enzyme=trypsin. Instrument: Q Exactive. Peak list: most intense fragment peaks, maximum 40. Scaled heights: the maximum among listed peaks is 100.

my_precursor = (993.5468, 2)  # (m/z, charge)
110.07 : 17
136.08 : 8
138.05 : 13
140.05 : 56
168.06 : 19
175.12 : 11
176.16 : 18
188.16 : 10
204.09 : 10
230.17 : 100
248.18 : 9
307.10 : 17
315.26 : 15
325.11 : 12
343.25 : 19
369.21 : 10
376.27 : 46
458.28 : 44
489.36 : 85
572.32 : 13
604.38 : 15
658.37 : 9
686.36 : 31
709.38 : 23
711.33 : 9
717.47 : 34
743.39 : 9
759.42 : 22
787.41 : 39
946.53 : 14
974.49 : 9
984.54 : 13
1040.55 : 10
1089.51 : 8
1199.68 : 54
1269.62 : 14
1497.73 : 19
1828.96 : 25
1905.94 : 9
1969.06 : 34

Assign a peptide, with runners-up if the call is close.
{"(tmt)-IDNNTPGVNDLDLK(tmt)": "confident, 99%"}

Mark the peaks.
376.27 y1; 489.36 y2; 604.38 y3; 717.47 y4; 946.53 y6; 1199.68 y9; 343.25 b1; 458.28 b2; 572.32 b3; 686.36 b4; 787.41 b5; 1040.55 b8; 1269.62 b10; 1497.73 b12; 315.26 a1; 658.37 a4; 759.42 a5; 984.54 parent-H2O^2; 230.17 intact tag